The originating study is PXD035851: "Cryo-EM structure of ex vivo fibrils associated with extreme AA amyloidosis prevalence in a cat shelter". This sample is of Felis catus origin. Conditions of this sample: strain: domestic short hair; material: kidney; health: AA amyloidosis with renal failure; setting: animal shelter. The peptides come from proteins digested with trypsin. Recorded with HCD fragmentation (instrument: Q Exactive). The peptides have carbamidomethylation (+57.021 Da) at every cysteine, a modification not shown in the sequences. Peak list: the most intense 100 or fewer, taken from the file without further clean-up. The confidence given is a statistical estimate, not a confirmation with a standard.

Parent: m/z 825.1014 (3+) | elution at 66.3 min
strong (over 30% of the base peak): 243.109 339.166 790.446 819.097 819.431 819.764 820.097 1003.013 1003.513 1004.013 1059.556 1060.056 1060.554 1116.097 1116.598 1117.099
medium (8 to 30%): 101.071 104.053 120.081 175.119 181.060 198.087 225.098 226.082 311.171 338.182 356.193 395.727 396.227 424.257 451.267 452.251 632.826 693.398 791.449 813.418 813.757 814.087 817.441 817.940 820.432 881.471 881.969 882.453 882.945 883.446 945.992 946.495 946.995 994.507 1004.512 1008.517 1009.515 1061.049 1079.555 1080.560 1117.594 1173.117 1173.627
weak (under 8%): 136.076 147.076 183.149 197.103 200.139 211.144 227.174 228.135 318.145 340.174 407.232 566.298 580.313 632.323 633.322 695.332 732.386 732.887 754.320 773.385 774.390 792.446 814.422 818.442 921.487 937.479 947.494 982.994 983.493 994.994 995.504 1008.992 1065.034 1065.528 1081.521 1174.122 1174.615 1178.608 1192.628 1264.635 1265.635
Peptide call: QNLLNEQGLRDIASMPLELYR
Match confidence: near certain, 99%
Competing matches: nothing close
Modified residues: none
Mass error: +1.2 ppm
Intensity explained: 84%
Cleavages seen: 17 of 20
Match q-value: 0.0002
From protein: VWFA domain-containing protein (COL6A2, A0ABI8AFK9)
Protein positions: 198-218
Taxon: Felis catus
Observed mass: 2472.282 Da
Residues whose order the peaks leave open: G8-L9, R10-I12
Ions assigned:
p-H2O+++ 13C: 819.43
y17++: 1003.01
p-H2O+++ 13C2: 819.76
p-H2O+++: 819.10
y17++ 13C: 1003.51
y6: 790.45
y18++: 1059.56
y18++ 13C: 1060.06
y17++ 13C2: 1004.01
b3-NH3: 339.17
y18++ 13C2: 1060.55
y19++: 1116.10
y19++ 13C: 1116.60
b2: 243.11
y19++ 13C2: 1117.10
p-H2O+++ 13C3: 820.10
y8: 1008.52
y6 13C: 791.45
b2-NH3: 226.08
b3: 356.19
b2-H2O: 225.10
y15++: 881.47
y9: 1079.56
y16++: 945.99
y14++: 817.44
y15++ 13C: 881.97
y6++: 395.73
y1: 175.12
y2: 338.18
y16++ 13C: 946.50
y3: 451.27
y14++ 13C: 817.94
y8 13C: 1009.52
y17++ 13C3: 1004.51
y9 13C: 1080.56
y18++ 13C3: 1061.05
y20++ 13C: 1173.63
b4-NH3: 452.25
y19++ 13C3: 1117.59
a1: 101.07
y6++ 13C: 396.23
imm(M): 104.05
b11-H2O++ 13C: 632.83
y17-NH3++: 994.51
y20++: 1173.12
y16++ 13C2: 947.00
y5: 693.40
y20++ 13C2: 1174.12
b6-NH3: 695.33
int(PL-CO): 183.15
y4: 580.31
b11-NH3: 1264.64
y7: 921.49
y12++: 732.39
y6 13C2: 792.45
imm(Y): 136.08
y14++ 13C2: 818.44
int(NL): 228.14
b11-H2O++: 632.32
y20++ 13C3: 1174.62
y16-NH3++: 937.48
b5-NH3: 566.30
y16++ 13C3: 947.49
b11-NH3 13C: 1265.64
int(PL): 211.14
int(NL-CO): 200.14
y12++ 13C: 732.89
int(LL): 227.17